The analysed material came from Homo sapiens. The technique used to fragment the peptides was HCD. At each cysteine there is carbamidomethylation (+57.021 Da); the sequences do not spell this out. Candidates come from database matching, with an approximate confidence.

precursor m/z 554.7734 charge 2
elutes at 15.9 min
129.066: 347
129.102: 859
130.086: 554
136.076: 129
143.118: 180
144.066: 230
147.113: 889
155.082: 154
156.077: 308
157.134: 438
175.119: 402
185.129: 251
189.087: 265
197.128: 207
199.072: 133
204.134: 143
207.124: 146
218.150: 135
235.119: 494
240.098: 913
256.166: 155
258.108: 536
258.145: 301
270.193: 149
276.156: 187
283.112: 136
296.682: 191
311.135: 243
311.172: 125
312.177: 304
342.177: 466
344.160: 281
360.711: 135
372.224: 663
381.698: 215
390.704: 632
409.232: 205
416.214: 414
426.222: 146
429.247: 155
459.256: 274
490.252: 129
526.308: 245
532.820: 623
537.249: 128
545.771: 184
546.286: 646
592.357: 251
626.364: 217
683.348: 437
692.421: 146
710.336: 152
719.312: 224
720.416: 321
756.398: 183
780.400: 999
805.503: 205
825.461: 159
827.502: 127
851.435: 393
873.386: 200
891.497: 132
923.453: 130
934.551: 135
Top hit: EQAPHSSPGAK, 99%
PTMs: none
Calculated monoisotopic mass: 1107.5309 Da
Intensity explained: 57%
Cleavages seen: 9 of 10
Species: Homo sapiens
Observed mass: 1107.532 Da
Order not shown by the fragments: P8-G9
Annotation: GA internal = 129.066, y1-H2O = 129.102, y1-NH3 = 130.086, y1 = 147.113, PG internal = 155.082, PH-CO internal = 207.124, y2 = 218.150, PH internal = 235.119, b2-H2O = 240.098, b2 = 258.108, y3-NH3 = 258.145, b3-H2O = 311.135, y7++ = 342.177, y4 = 372.224, y8-H2O++ = 381.698, y8++ = 390.704, y9++ = 426.222, y5 = 459.256, y10++ = 490.252, parent-H2O++ = 545.771, y6 = 546.286, y7 = 683.348, b7-H2O = 719.312, y8 = 780.400, y9 = 851.435, b9-H2O = 873.386